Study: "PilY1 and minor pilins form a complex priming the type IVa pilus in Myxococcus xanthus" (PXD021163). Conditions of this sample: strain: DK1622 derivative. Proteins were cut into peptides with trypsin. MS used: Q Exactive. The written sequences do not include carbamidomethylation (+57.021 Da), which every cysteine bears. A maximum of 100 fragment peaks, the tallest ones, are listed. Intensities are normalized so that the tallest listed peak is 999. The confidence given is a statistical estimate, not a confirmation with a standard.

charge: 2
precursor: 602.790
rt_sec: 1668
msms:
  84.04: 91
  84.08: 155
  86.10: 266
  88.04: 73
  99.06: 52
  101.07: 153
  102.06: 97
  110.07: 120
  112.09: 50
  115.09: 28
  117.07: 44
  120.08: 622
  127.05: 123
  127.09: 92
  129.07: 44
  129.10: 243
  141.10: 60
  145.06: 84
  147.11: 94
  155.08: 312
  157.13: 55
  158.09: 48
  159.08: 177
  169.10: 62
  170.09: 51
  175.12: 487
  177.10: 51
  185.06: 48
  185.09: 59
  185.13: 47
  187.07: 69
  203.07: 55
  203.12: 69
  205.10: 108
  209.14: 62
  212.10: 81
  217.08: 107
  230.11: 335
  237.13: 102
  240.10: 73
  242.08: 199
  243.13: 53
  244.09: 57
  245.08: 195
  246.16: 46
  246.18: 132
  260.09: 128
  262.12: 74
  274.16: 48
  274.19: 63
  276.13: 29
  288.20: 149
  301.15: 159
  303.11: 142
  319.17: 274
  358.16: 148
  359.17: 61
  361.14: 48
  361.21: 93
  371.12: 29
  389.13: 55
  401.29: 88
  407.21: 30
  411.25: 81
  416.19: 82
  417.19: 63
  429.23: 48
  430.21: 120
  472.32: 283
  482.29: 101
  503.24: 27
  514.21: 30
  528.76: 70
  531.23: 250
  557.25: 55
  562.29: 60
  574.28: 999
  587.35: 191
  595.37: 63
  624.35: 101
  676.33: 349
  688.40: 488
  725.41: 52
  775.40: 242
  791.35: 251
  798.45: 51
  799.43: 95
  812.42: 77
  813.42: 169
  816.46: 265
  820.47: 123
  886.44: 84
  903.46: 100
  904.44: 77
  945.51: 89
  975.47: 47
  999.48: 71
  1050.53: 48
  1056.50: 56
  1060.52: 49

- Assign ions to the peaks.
  84.04	E-H2O immonium
86.10	L/I immonium
88.04	D immonium
101.07	Q immonium
102.06	E immonium
112.09	R-NH3 immonium
117.07	a(2)
127.05	b(2)-H2O
145.06	b(2)
158.09	y(1)-NH3
175.12	y(1)
242.08	b(3)-H2O
260.09	b(3)
288.20	y(2)
361.14	a(4)
371.12	b(4)-H2O
389.13	b(4)
401.29	y(3)
472.32	y(4)
587.35	y(5)
688.40	y(6)
798.45	y(7)-H2O
799.43	y(7)-NH3
816.46	y(7)
945.51	y(8)
1060.52	y(9)

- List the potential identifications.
    GSDEQTDALIR, 90%
Probably co-isolated: FGGEGCLAHVR/2 at m/z 601.79, with b(2) 205.10, b(3) 262.12, y(2) 274.19, y(3) 411.25, y(4) 482.29, y(5) 595.37, y(7) 812.42